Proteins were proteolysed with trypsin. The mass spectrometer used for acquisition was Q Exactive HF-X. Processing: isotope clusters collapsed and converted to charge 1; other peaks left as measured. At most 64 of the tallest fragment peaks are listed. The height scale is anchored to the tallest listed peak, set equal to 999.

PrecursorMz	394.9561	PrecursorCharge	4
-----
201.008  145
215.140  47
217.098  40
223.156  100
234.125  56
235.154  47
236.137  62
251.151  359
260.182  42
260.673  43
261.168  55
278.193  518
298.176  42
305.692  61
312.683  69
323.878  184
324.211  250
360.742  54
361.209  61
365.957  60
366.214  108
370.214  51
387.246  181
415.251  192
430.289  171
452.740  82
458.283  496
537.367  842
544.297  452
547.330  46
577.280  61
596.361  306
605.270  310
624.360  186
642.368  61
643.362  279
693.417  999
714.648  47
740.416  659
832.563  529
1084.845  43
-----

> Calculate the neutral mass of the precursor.
1575.795 Da, the result of (m/z minus 1.00728) times 4.

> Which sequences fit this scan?
ELR(+6.02)APS(+79.97)PPVEHPR(+6.02)
Certainty: almost certain

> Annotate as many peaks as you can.
740.416 = y6, 278.193 = y2, 458.283 = b4-H2O, 544.297 = y4, 643.362 = y5, 415.251 = y3, 387.246 = b3-H2O, 642.368 = b6-H3PO4, 261.168 = y2-NH3, 370.214 = b7-H3PO4++, 215.140 = a2, 260.182 = y2-H2O